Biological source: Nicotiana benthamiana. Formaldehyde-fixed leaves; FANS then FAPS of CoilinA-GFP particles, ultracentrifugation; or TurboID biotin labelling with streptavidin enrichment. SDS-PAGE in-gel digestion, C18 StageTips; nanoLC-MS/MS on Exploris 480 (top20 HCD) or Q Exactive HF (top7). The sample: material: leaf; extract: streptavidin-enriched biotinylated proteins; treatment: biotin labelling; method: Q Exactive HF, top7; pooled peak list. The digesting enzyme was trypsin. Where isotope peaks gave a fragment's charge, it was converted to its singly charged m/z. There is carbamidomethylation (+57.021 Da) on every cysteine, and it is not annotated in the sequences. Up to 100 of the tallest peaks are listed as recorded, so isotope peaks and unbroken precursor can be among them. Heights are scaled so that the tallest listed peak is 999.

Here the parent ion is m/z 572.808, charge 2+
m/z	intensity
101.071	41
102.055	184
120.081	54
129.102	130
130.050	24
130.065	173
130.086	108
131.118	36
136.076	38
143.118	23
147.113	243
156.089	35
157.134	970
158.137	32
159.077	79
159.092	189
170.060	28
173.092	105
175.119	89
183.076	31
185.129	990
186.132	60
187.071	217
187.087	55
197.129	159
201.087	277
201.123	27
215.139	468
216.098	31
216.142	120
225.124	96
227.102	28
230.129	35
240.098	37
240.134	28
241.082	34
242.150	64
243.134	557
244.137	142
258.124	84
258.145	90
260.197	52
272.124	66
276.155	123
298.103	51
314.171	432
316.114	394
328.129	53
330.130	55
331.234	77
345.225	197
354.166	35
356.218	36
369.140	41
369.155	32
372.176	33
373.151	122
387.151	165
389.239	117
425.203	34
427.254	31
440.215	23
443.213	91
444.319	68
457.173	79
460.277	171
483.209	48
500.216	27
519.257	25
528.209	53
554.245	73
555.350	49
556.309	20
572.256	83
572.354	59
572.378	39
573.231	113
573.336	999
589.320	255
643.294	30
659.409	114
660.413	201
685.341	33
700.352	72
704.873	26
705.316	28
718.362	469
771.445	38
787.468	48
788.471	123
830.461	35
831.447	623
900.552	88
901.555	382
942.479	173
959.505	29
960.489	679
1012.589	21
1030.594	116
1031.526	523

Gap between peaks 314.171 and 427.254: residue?
The two peaks differ by 113.083; this matches leucine or isoleucine (L/I), residue mass 113.084.

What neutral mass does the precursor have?
1143.601 Da, obtained as 2 × (m/z − 1.00728).

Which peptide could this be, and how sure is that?
LAELEEALQ(+0.98)K
Match confidence: 99%
Next best: none in contention

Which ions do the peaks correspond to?
y1 = 147.113, y2 = 276.155, y3 = 389.239, y4 = 460.277, y5 = 589.320, y6 = 718.362, y7 = 831.447, y8 = 960.489, y9 = 1031.526, b2 = 185.129, b3 = 314.171, b4 = 427.254, b6 = 685.341, y1-H2O = 129.102, y1-NH3 = 130.086, y2-H2O = 258.145, y6-H2O = 700.352, y8-H2O = 942.479, a2 = 157.134, internal AE-CO = 173.092, internal AE-H2O = 183.076, internal AE = 201.087, internal EL-CO = 215.139, internal EL-H2O = 225.124, internal EL = 243.134, internal EEA = 330.130, internal ELE-H2O = 354.166, internal ELE = 372.176, internal AELE = 443.213, E immonium = 102.055, a2 isotope = 158.137, b2 isotope = 186.132, internal EL-CO isotope = 216.142, internal EL isotope = 244.137

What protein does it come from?
Keratin, type II cytoskeletal 5 (KRT5, P13647, Homo sapiens), residues 432 to 441.

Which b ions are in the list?
b2, b3, b4 and b6.

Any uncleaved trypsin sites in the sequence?
Zero missed sites.